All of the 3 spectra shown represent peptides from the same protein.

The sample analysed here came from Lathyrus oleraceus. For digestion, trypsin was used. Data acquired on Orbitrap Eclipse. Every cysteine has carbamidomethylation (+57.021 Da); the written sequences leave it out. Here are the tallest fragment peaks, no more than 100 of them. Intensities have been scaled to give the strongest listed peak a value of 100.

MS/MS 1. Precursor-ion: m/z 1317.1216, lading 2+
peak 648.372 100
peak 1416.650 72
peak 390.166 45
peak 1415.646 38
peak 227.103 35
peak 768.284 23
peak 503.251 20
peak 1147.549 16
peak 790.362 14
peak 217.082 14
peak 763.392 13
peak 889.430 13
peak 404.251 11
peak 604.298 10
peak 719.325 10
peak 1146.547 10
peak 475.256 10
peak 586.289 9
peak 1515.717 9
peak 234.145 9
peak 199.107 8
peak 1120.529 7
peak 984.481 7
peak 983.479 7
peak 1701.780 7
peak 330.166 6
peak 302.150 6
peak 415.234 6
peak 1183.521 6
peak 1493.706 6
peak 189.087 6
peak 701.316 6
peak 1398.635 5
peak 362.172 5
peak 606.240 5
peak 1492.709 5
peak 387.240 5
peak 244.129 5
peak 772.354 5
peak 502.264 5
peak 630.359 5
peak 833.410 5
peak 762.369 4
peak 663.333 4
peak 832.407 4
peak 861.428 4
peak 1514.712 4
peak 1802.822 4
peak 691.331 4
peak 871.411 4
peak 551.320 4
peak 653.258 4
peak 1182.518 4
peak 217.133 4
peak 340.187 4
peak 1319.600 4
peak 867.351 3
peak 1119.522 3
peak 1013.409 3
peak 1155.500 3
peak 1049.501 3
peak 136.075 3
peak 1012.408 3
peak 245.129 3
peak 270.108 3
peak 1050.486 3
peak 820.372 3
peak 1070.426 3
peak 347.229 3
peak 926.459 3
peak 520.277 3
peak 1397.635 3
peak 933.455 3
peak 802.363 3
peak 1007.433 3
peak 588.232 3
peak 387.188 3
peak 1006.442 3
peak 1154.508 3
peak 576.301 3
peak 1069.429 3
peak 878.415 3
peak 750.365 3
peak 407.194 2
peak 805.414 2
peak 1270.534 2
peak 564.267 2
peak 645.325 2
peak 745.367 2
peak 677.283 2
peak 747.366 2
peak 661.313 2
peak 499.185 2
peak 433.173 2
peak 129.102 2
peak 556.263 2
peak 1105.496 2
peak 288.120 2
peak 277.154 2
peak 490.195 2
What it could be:
* SEIPEYLTGEVPGDYGYDPFGLSK: secure, 99%
Identified fragments: 129.102 -> y1-H2O, 136.075 -> immonium Y, 189.087 -> a2, 217.082 -> b2, 234.145 -> y2, 270.108 -> int. PGD, 288.120 -> int. TGE, 302.150 -> int. PFG, 330.166 -> b3, 340.187 -> int. EIP, 347.229 -> y3, 387.188 -> int. TGEV, 390.166 -> int. PEY, 404.251 -> y4, 415.234 -> int. PFGL, 433.173 -> int. PGDY, 490.195 -> int. PGDYG, 499.185 -> int. DYGY, 502.264 -> int. PFGLS, 503.251 -> int. IPEY, 551.320 -> y5, 556.263 -> b5, 604.298 -> int. PEYLT, 630.359 -> y6-H2O, 648.372 -> y6, 653.258 -> int. PGDYGY, 691.331 -> a6, 701.316 -> b6-H2O, 719.325 -> b6, 763.392 -> y7, 832.407 -> b7, 833.410 -> b7 isotope, 926.459 -> y8, 933.455 -> b8, 983.479 -> y9, 984.481 -> y9 isotope, 1119.522 -> b10, 1146.547 -> y10, 1397.635 -> y13-H2O, 1415.646 -> y13, 1514.712 -> y14

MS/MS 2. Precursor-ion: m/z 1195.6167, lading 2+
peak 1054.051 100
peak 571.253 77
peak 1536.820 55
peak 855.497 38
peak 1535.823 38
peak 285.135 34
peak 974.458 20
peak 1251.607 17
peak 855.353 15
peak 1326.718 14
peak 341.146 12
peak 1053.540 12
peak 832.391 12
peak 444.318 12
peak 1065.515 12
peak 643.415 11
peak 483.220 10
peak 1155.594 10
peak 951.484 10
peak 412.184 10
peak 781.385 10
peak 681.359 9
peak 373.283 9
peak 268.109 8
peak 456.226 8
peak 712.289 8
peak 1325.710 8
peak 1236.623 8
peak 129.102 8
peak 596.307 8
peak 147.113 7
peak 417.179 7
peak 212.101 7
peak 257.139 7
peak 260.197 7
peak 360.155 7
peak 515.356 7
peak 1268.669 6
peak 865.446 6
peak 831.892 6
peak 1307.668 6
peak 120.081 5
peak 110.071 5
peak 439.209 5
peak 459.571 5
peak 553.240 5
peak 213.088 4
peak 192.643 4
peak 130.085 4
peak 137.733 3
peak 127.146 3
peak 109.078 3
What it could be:
* FHPGGPFDPLGLANDPDQAAILK: secure, 99%
Identified fragments: 110.071 -> immonium H, 120.081 -> immonium F, 129.102 -> y1-H2O, 130.085 -> y1-NH3, 147.113 -> y1, 212.101 -> int. PGG, 257.139 -> a2, 260.197 -> y2, 285.135 -> b2, 341.146 -> int. PDQ, 360.155 -> int. PFD, 373.283 -> y3, 412.184 -> int. PDQA, 417.179 -> int. GPFD, 439.209 -> b4, 444.318 -> y4, 456.226 -> int. PGGPF, 483.220 -> int. PDQAA, 515.356 -> y5, 571.253 -> int. PGGPFD, 596.307 -> int. PDQAAI, 643.415 -> y6, 855.497 -> y8, 1053.540 -> y21++, 1065.515 -> b10, 1155.594 -> y11, 1268.669 -> y12, 1325.710 -> y13, 1535.823 -> y15, 1536.820 -> y15 isotope

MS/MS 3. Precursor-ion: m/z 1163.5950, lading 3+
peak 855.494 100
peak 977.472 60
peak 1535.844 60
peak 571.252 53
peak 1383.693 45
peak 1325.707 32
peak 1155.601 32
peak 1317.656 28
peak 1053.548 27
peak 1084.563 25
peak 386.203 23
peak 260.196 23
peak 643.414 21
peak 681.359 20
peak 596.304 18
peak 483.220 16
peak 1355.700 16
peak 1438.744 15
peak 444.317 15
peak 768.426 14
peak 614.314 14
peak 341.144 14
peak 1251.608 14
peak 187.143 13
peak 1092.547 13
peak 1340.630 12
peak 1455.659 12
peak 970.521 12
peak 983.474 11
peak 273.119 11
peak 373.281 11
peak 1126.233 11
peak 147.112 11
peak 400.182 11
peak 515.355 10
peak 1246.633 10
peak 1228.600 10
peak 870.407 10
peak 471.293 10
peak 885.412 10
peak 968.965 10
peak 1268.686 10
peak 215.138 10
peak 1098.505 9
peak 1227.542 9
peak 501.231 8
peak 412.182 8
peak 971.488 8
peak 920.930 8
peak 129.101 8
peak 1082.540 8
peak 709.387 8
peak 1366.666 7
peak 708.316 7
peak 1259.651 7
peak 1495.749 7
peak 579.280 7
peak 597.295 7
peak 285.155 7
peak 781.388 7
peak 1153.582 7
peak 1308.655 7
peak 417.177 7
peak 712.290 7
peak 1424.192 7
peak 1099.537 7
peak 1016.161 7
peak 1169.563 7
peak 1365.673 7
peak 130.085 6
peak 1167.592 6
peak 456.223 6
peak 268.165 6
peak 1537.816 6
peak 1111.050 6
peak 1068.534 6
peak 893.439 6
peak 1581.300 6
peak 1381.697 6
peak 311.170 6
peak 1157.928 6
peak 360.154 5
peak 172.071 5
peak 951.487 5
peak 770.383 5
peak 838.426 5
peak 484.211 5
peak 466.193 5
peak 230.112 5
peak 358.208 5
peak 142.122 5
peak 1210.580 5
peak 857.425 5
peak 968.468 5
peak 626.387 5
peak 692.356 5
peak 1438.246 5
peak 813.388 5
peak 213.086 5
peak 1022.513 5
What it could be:
* ITNGLDLEDKFHPGGPFDPLGLANDPDQAAILK: secure, 99%
Identified fragments: 129.101 -> y1-H2O, 130.085 -> y1-NH3, 147.112 -> y1, 172.071 -> int. NG, 187.143 -> y3++, 213.086 -> int. DP, 215.138 -> b2, 260.196 -> y2, 268.165 -> int. PLG, 273.119 -> int. TNG, 285.155 -> int. NGL, 311.170 -> b3-H2O, 341.144 -> int. PDQ, 358.208 -> a4, 360.154 -> int. PFD, 373.281 -> y3, 386.203 -> b4, 400.182 -> int. NGLD, 412.182 -> int. PDQA, 417.177 -> int. GPFD, 444.317 -> y4, 456.223 -> int. PGGPF, 483.220 -> int. PDQAA, 515.355 -> y5, 571.252 -> int. PGGPFD, 596.304 -> b6-H2O, 614.314 -> b6, 626.387 -> y6-NH3, 643.414 -> y6, 692.356 -> b12++, 709.387 -> b7-H2O, 768.426 -> y15++, 838.426 -> b8-H2O, 855.494 -> y8, 968.468 -> b18-H2O++, 968.965 -> b18-NH3++, 970.521 -> y9, 977.472 -> b18++, 1053.548 -> y21++, 1082.540 -> b20++, 1084.563 -> y10, 1111.050 -> b21++, 1155.601 -> y11, 1157.928 -> parent-NH3+++, 1167.592 -> b22++, 1246.633 -> b11, 1251.608 -> b24-NH3++, 1259.651 -> y24++, 1268.686 -> y12, 1317.656 -> b25++, 1325.707 -> y13, 1355.700 -> a12, 1365.673 -> b12-H2O, 1366.666 -> b12-NH3, 1381.697 -> y26++, 1383.693 -> b12, 1438.246 -> y27++, 1438.744 -> y27++ isotope, 1495.749 -> y28++, 1535.844 -> y15

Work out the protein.
Chlorophyll a-b binding protein, chloroplastic (KIW84_013191, A0A9D5GXR9, Pisum sativum).

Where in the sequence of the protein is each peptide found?
SEIPEYLTGEVPGDYGYDPFGLSK (87-110), ITNGLDLEDKFHPGGPFDPLGLANDPDQAAILK (198-230), FHPGGPFDPLGLANDPDQAAILK (208-230).

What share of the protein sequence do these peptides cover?
20%, that is 57 of 288 residues.